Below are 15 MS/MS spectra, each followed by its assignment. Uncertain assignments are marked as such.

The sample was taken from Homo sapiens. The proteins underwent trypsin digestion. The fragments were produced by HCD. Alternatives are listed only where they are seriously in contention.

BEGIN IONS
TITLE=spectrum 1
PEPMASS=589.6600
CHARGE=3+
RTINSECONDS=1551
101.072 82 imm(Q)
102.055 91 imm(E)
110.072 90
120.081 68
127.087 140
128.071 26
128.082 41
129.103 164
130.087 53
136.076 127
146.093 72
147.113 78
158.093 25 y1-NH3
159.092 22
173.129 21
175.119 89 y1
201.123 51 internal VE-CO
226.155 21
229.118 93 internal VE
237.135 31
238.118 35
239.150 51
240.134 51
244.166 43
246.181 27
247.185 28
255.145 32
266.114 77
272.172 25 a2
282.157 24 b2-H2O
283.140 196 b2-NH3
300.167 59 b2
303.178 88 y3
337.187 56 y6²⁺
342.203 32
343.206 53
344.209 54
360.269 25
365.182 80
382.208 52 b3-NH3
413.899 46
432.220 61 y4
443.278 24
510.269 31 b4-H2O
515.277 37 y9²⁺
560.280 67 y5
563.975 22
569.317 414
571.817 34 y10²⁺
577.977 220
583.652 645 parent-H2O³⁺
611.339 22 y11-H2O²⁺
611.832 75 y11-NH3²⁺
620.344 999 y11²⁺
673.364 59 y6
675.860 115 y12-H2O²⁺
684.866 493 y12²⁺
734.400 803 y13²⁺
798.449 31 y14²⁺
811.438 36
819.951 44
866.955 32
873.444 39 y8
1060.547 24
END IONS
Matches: {"[Carbamyl]-QKVEPLRAELQEGAR": "90%"}
Elemental formula: C74H127N25O25 | Calculated monoisotopic mass: 1765.9435 Da | Cleavages seen: 12 of 14 | Order not fixed by the main ion series: A8-E9, G13-A14

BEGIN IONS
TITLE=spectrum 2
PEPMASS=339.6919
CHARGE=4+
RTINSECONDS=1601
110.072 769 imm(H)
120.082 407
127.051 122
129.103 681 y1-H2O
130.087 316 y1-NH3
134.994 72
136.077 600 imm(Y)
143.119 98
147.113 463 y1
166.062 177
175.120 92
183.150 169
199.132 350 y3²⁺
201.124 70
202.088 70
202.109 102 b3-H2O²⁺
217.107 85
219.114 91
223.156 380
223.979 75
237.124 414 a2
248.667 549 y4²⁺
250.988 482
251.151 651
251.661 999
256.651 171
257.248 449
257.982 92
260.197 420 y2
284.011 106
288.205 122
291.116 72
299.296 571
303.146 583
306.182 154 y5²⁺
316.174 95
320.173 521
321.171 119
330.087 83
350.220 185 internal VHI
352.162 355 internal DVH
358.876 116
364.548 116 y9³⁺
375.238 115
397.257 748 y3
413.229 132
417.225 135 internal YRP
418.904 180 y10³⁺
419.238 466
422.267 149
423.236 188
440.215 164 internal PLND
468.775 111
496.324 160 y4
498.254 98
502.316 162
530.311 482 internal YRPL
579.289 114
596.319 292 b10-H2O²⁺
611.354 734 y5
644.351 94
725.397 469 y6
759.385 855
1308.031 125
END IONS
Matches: {"TYRPLNDVHIK": "99%"}
Elemental formula: C61H98N18O17 | Calculated monoisotopic mass: 1354.7357 Da | Cleavages seen: 8 of 10 | Order not fixed by the main ion series: R3-L5

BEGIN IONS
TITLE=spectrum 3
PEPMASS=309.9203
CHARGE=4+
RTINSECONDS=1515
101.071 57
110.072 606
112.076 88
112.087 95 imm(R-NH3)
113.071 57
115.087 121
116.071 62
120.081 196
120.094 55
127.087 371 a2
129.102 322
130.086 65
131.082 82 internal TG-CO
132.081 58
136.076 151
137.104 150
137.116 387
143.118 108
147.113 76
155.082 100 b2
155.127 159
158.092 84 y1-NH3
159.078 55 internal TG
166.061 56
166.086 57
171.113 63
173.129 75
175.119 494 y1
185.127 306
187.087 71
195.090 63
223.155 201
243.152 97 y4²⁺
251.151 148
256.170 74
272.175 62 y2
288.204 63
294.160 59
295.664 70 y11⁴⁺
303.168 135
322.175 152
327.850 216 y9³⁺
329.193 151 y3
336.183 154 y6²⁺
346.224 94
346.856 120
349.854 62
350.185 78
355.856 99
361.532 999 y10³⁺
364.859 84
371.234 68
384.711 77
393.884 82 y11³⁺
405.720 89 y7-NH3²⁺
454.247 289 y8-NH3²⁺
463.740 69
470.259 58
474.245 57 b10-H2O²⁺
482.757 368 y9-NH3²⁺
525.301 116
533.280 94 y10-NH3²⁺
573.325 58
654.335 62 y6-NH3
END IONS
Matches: {"GPTGPRGERGPR": "90%"}
Elemental formula: C50H85N21O16 | Calculated monoisotopic mass: 1235.6483 Da | Cleavages seen: 8 of 11 | Order not fixed by the main ion series: G4-R6, G7-E8

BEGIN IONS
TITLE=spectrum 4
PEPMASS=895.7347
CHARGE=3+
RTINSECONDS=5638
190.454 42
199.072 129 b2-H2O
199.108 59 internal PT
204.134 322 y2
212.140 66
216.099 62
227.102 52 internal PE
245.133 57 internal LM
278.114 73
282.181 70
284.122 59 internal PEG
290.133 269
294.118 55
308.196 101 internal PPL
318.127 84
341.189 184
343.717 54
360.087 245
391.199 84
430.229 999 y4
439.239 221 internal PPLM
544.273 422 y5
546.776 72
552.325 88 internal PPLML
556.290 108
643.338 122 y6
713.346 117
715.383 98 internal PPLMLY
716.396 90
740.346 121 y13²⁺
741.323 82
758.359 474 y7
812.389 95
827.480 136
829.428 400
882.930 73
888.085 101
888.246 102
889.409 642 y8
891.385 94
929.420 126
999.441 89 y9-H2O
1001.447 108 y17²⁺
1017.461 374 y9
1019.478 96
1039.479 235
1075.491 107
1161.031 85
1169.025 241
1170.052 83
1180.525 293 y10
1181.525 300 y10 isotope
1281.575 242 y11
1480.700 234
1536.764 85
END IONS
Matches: {"DTC[Carbamidomethyl]PPLMLYN[Deamidated]PTTYQMDVNPEGK": "98%"}
Elemental formula: C116H177N27O40S3 | Calculated monoisotopic mass: 2684.1808 Da | Cleavages seen: 11 of 22 | Order not fixed by the main ion series: D1-L6, M7-N10, P11-T12, P20-E21, G22-K23

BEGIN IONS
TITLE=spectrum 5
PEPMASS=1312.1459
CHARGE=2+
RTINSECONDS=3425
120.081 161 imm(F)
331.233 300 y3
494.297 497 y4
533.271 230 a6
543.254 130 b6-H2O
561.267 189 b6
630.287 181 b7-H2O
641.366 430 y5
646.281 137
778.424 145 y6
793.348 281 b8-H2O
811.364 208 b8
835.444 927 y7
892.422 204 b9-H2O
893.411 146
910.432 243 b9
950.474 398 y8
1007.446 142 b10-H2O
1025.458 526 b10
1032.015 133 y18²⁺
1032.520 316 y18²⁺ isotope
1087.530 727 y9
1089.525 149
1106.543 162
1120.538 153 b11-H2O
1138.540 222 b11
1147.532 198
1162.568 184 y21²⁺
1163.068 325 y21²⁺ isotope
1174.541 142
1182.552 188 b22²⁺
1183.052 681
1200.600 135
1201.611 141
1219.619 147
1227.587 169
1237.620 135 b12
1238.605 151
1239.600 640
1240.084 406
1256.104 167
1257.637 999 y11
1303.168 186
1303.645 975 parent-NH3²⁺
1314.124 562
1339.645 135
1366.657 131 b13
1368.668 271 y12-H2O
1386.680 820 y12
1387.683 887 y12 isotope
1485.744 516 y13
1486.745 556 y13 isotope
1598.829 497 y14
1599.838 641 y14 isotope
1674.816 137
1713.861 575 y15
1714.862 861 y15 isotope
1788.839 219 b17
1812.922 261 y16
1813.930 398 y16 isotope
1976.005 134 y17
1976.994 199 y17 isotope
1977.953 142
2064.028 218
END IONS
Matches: {"LGEGGFSYVDLVEGLHDGHFYALK": "99%"}
Elemental formula: C122H175N29O36 | Calculated monoisotopic mass: 2622.2755 Da | Cleavages seen: 17 of 23 | Order not fixed by the main ion series: L1-E3, G4-F6, G14-L15, L23-K24

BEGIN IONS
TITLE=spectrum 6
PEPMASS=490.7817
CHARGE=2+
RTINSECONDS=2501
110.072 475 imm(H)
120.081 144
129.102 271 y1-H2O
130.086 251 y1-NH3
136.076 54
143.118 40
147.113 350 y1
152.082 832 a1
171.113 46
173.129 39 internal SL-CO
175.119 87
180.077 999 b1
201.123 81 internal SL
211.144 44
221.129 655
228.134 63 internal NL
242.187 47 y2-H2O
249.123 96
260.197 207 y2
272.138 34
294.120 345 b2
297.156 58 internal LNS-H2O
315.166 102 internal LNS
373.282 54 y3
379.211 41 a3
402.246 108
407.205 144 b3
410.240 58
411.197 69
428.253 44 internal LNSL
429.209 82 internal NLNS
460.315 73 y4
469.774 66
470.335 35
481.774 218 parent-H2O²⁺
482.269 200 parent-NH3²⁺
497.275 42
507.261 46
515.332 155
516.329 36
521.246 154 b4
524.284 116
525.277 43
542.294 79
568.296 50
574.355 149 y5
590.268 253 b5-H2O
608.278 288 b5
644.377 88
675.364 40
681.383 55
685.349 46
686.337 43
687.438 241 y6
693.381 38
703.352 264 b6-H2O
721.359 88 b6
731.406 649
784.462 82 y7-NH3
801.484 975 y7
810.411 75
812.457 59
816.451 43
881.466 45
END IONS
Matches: {"[Acetyl]-HNLNSLIK": "99%"}
Elemental formula: C43H73N13O13 | Calculated monoisotopic mass: 979.5451 Da | Cleavages seen: 7 of 7 | Order not fixed by the main ion series: none

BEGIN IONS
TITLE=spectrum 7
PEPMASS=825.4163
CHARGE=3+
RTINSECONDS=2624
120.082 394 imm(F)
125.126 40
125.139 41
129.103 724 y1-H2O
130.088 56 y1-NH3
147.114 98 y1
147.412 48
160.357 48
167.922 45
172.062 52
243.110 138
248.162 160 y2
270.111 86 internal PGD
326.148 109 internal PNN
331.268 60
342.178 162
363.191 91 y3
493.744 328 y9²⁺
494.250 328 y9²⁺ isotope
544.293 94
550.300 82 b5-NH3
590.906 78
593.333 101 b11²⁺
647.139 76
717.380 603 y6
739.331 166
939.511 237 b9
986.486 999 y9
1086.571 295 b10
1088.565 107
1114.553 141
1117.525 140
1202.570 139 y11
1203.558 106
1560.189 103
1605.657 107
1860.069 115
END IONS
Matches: {"KLPNNPAFGFVSSEPGDPEKDTK": "90%"}
Elemental formula: C110H168N28O37 | Calculated monoisotopic mass: 2473.2125 Da | Cleavages seen: 9 of 22 | Order not fixed by the main ion series: K1-G9, S13-E14, P15-D17, P18-K20

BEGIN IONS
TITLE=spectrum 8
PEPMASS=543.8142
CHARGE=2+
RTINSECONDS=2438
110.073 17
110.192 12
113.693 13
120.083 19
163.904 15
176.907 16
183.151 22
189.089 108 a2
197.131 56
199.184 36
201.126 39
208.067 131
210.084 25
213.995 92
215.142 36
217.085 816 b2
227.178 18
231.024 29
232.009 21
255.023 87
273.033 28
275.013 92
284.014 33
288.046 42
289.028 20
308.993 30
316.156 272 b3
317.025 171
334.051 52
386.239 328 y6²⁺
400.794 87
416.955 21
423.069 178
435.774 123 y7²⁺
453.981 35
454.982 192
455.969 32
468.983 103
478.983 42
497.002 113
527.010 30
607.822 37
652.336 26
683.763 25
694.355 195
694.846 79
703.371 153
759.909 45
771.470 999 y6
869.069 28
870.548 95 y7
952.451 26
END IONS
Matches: {"TDVN[Deamidated]IRVIR": "35%"}

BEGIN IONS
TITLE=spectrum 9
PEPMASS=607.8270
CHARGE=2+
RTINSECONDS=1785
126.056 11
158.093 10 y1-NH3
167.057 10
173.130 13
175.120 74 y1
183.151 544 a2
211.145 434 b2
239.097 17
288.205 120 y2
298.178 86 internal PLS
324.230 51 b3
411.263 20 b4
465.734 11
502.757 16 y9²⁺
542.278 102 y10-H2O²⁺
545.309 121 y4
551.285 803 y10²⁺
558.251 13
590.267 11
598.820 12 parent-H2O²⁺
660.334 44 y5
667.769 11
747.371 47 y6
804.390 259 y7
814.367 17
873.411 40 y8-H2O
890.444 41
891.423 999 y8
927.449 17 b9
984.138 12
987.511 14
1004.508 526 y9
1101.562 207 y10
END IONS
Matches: {"IPLSGSN[Deamidated]QEIR": "98%"}
Elemental formula: C51H87N15O19 | Calculated monoisotopic mass: 1213.6303 Da | Cleavages seen: 9 of 10 | Order not fixed by the main ion series: Q8-E9

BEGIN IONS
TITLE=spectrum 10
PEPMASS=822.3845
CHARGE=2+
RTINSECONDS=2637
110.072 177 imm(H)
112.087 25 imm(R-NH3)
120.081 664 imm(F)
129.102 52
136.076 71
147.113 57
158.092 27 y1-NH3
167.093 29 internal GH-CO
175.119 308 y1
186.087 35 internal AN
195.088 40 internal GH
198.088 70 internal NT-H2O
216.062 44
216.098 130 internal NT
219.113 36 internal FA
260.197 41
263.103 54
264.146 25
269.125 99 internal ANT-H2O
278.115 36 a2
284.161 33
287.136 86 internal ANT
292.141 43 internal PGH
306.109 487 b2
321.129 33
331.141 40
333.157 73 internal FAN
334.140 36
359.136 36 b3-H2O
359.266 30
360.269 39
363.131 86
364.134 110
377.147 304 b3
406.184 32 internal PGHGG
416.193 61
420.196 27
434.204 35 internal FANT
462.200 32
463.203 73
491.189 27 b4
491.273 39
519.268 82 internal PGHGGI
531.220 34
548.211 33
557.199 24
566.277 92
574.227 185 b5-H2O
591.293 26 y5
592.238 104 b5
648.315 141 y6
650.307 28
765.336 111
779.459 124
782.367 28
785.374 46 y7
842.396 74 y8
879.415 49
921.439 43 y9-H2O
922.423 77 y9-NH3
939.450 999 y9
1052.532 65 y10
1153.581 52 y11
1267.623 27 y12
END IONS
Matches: {"[Carbamyl]-DFANTIPGHGGIMDR": "99%"}
Elemental formula: C69H106N22O23S | Calculated monoisotopic mass: 1642.7522 Da | Cleavages seen: 10 of 14 | Order not fixed by the main ion series: D1-F2, G11-D14

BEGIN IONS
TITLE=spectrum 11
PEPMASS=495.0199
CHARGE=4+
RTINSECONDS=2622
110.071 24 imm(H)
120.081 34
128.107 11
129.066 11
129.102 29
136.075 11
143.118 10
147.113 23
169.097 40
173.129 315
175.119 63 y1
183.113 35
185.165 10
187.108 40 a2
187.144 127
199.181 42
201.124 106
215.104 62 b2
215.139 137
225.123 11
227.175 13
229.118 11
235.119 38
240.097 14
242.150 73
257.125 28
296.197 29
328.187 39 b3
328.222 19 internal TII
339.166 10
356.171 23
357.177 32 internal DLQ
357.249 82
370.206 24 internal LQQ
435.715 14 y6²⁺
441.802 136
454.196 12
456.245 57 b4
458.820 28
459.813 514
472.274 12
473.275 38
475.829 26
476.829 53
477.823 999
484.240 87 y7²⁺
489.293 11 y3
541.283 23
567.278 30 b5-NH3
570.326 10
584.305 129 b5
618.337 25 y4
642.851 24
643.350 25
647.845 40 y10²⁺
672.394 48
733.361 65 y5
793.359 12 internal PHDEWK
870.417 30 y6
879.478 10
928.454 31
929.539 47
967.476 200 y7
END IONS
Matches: {"VDLQQVTIIPHDEWKR": "99%"}
Elemental formula: C89H141N25O26 | Calculated monoisotopic mass: 1976.0480 Da | Cleavages seen: 11 of 15 | Order not fixed by the main ion series: V1-D2, T7-I9, W14-K15

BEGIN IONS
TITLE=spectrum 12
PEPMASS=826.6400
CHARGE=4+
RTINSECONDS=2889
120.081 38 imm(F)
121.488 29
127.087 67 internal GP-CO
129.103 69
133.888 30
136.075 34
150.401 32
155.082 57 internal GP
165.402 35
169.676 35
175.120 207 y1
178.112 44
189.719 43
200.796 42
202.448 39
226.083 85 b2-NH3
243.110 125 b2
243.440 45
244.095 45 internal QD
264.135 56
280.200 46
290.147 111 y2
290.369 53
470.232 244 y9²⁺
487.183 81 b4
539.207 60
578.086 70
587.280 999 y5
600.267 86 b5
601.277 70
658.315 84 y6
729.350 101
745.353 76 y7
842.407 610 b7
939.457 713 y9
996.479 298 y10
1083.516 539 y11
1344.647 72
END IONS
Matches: {"NQDEINKNVMSAFGLTDDQVSGPPSAPAEDR with an M+1 precursor": "90%"}
Elemental formula: C137H216N40O53S | Calculated monoisotopic mass: 3301.5157 Da | Cleavages seen: 12 of 30 | Order not fixed by the main ion series: N1-Q2, D3-E4, N6-K7, N8-V20, P27-E29

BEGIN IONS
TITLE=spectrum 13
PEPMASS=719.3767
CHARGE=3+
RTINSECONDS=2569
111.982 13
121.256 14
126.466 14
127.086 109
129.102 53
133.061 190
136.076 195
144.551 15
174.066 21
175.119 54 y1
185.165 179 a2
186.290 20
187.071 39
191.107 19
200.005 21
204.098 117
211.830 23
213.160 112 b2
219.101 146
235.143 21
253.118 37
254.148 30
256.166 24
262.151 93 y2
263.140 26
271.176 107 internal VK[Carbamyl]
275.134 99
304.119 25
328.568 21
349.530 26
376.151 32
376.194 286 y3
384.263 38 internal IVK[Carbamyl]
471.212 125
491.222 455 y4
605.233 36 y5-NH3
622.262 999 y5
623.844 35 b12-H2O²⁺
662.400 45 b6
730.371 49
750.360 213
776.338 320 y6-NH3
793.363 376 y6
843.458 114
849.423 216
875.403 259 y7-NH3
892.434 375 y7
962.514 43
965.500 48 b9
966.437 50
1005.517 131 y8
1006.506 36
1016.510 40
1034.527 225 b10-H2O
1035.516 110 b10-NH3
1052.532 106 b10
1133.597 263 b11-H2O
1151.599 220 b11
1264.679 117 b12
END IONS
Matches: {"VLQAHISDTSVIVK[Carbamyl]MDNSR": "99%"}
Elemental formula: C90H154N28O31S | Calculated monoisotopic mass: 2155.1056 Da | Cleavages seen: 12 of 18 | Order not fixed by the main ion series: V1-L2, Q3-I6, S7-T9

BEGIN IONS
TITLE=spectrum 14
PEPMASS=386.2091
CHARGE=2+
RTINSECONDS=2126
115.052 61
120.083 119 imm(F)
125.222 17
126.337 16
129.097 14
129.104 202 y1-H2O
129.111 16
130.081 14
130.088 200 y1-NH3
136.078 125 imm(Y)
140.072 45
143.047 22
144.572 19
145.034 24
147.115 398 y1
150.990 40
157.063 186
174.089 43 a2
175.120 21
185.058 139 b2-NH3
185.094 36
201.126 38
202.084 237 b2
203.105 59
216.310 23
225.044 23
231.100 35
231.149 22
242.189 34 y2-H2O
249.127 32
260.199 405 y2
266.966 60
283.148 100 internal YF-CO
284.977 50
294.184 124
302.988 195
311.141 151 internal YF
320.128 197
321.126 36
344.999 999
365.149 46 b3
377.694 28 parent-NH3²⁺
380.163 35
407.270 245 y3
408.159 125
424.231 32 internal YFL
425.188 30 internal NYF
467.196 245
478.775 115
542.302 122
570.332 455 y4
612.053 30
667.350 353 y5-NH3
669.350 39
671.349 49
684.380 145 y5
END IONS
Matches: {"SNYFLK": "98%"}
Elemental formula: C37H54N8O10 | Calculated monoisotopic mass: 770.3963 Da | Cleavages seen: 5 of 5 | Order not fixed by the main ion series: none

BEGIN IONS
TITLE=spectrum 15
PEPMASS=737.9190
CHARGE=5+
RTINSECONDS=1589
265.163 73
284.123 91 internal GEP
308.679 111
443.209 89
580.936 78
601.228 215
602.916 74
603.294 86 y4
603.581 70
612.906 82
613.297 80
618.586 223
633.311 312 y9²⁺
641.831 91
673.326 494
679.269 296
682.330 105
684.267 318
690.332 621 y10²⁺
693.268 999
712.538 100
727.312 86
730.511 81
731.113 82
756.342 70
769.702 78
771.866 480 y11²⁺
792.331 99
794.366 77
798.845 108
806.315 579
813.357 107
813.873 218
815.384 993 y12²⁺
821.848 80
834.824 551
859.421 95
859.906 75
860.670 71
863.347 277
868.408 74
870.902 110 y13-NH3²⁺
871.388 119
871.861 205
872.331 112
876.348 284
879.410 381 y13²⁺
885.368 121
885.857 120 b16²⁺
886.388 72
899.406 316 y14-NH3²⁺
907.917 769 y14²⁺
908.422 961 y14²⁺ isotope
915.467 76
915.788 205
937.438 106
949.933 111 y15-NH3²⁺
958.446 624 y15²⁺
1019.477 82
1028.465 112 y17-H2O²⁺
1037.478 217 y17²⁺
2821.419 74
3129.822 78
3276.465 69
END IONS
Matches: {"C[Carbamidomethyl]DNC[Carbamidomethyl]RRPGGEPSPEGTTGQSYNQYSQRYHQR": "90%"}
Elemental formula: C149H225N53O54S2 | Calculated monoisotopic mass: 3684.5931 Da | Cleavages seen: 9 of 30 | Order not fixed by the main ion series: C1-E14, G15-T16, Q23-R27, Y28-R31